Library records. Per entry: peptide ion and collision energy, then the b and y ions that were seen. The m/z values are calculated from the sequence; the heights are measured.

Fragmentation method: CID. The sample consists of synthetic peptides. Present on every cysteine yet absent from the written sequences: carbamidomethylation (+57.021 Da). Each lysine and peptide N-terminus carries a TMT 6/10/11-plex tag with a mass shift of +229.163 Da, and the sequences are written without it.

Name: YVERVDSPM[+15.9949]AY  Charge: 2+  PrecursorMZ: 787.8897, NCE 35
496.274(1000) b6++
539.790(200) b7++
584.238(300) y5+
621.345(100) b3+
661.834(300) b9++
697.353(400) b10++
991.541(900) b6+
1078.573(200) b7+

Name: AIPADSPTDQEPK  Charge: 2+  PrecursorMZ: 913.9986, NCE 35
301.207(190) b1+
376.276(30) y1+
414.291(490) b2+
473.328(550) y2+
582.381(40) b4+
602.371(40) y3+
697.408(950) b5+
707.357(120) y11++
730.430(410) y4+
763.899(60) y12++
784.440(100) b6+
845.457(40) y5+
881.493(20) b7+
946.504(20) y6+
982.541(10) b8+
1043.557(160) y7+
1097.568(480) b9+
1130.589(1000) y8+
1225.626(50) b10+
1245.616(60) y9+
1316.653(30) y10+
1354.669(360) b11+
1413.706(920) y11+
1526.790(40) y12+

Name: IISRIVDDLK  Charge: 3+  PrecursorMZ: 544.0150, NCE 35
343.254(130) b1+
350.239(130) b4++
376.276(304) y1+
456.338(217) b2+
466.287(130) y6++
489.360(652) y2+
513.829(696) b7++
571.343(1000) b8++
587.853(87) y8++
604.387(435) y3+
627.885(43) b9++
644.395(174) y9++
699.471(43) b4+
719.414(130) y4+
931.566(43) y6+

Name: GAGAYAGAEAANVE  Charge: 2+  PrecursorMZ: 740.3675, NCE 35
361.172(167) y3+
415.250(167) b3+
486.287(333) b4+
503.246(167) y5+
632.289(333) y6+
649.351(500) b5+
720.388(500) b6+
777.409(167) b7+
831.384(333) y9+
848.446(667) b8+
977.489(1000) b9+
1048.526(667) b10+
1119.563(833) b11+
1233.606(500) b12+

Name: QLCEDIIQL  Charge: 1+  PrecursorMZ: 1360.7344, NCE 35
471.313(50) b2+
631.344(60) b3+
760.386(120) b4+
875.413(1000) b5+
988.497(780) b6+
1101.581(960) b7+
1229.640(690) b8+